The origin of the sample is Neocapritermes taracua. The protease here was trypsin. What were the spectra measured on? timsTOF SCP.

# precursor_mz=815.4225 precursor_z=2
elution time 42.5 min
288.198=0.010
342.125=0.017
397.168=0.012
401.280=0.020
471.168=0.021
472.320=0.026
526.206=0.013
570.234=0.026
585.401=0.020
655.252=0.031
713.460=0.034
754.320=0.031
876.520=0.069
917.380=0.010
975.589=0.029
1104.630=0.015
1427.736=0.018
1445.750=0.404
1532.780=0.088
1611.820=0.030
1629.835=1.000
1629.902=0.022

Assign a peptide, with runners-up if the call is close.
PSPDEEVYQLALLR
Reliability: 99%

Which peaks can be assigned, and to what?
y2: 288.198
y3: 401.280
y4: 472.320
y5: 585.401
y6: 713.460
y7: 876.520
y8: 975.589
y9: 1104.630
y12: 1445.750
y13: 1532.780
b4: 397.168
b5: 526.206
b6: 655.252
b7: 754.320
b8: 917.380
y12-H2O: 1427.736
parent: 1629.835
PDE internal: 342.125
PDEE internal: 471.168
PDEEV internal: 570.234

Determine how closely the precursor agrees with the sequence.
The theoretical value, m/z 815.4278, yields a relative error of -6.5 ppm.

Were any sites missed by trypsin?
There are none.